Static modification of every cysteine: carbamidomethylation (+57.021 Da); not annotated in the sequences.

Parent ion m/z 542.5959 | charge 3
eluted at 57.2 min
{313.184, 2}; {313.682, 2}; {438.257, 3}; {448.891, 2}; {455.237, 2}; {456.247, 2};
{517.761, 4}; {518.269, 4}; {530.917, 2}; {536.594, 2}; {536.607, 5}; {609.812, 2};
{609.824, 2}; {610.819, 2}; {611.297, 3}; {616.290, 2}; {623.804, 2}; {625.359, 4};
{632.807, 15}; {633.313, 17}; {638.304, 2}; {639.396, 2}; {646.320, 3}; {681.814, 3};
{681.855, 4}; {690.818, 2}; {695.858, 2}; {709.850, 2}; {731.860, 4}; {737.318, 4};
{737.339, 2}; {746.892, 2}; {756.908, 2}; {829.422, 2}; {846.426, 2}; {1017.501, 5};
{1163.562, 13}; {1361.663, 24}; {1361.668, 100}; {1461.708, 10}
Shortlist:
  YTPTEFFDFFRR (99%)
Formula: C79H104N18O20
Share of listed intensity explained: 36%
Bond coverage: 6 of 11
Precursor neutral mass: 1624.766 Da
Residues whose order the peaks leave open: F6-D8, F9-R12
Marked peaks: [(1361.663, "y10"), (633.313, "y9 2+ M+1"), (632.807, "y9 2+"), (1163.562, "y8"), (1017.501, "y7-NH3"), (731.860, "y11 2+"), (737.318, "int. PTEFFD"), (517.761, "y7 2+"), (625.359, "y4"), (623.804, "y9-H2O 2+"), (536.594, "precursor-H2O 3+"), (313.184, "y4 2+")]

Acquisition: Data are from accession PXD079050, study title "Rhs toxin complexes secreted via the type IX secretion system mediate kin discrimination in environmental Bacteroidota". The biological source of the sample is Chryseobacterium nematophagum. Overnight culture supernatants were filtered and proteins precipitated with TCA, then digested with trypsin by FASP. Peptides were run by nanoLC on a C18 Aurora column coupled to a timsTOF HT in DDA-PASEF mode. Sample details: material: culture supernatant (secreted proteins); genotype: wild type; time: overnight culture; extract: TCA precipitation. Digested with trypsin. The mass spectrometer was timsTOF HT.